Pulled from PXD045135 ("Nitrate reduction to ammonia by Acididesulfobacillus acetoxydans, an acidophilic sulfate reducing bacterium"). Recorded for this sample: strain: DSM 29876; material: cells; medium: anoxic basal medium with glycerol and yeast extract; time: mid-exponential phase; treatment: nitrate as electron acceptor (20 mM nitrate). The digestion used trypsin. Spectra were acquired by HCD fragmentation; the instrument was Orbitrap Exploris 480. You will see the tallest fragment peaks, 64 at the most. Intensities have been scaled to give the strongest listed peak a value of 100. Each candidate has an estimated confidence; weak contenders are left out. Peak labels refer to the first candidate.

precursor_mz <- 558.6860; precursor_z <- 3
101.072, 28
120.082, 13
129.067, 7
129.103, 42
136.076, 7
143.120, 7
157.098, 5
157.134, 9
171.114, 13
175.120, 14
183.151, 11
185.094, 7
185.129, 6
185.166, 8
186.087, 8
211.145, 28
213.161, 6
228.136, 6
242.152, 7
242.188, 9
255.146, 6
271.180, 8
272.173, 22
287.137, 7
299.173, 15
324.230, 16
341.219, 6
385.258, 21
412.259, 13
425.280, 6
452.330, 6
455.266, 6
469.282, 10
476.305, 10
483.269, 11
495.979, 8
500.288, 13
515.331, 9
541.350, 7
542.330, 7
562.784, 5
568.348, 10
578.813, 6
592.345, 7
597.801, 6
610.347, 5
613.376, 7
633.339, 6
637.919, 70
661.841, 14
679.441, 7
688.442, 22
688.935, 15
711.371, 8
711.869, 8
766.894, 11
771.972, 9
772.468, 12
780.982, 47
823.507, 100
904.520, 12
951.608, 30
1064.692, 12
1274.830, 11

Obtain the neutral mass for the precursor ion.
Mass (neutral) 1673.036 Da, computed as (m/z − 1.00728) × 3.

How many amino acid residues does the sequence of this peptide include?
Length: 15 residues.

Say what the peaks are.
175.120 [y1 +R] | 272.173 [y2 +P] | 385.258 [y3 +I] | 500.288 [y4 +D] | 613.376 [y5 +I] | 823.507 [y7 +PL] | 412.259 [y7^2+] | 951.608 [y8 +K] | 476.305 [y8^2+] | 1064.692 [y9 +I] | 1274.830 [y11 +PL] | 637.919 [y11^2+] | 688.442 [y12^2+ +T] | 780.982 [y14^2+ +GQ] | 171.114 [b2 +IG] | 299.173 [b3 +Q] | 255.146 [y2-NH3] | 679.441 [y12-H2O^2+] | 771.972 [y14-H2O^2+] | 772.468 [y14-NH3^2+] | 592.345 [b6-H2O] | 143.120 [a2] | 271.180 [a3] | 183.151 [internal-PL-CO] | 186.087 [internal-GQ] | 211.145 [internal-PL] | 242.188 [internal-IK] | 287.137 [internal-GQT] | 324.230 [internal-PLI] | 425.280 [internal-TPLI] | 101.072 [imm. Q]

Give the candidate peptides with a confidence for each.
IGQTPLIKPLIDIPR
Confidence: almost certain

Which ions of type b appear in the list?
b2 and b3.

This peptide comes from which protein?
Phosphate-specific transport system accessory protein PhoU (DEACI_2456, A0A8S0XXJ1), residues 109 to 123.

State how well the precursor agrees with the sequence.
Error +7.3 ppm vs. calculated m/z 558.6819.

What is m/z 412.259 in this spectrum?
m/z 412.259 is labelled y7^2+, which refers to the last 7 residues (PLIDIPR), charge 2+.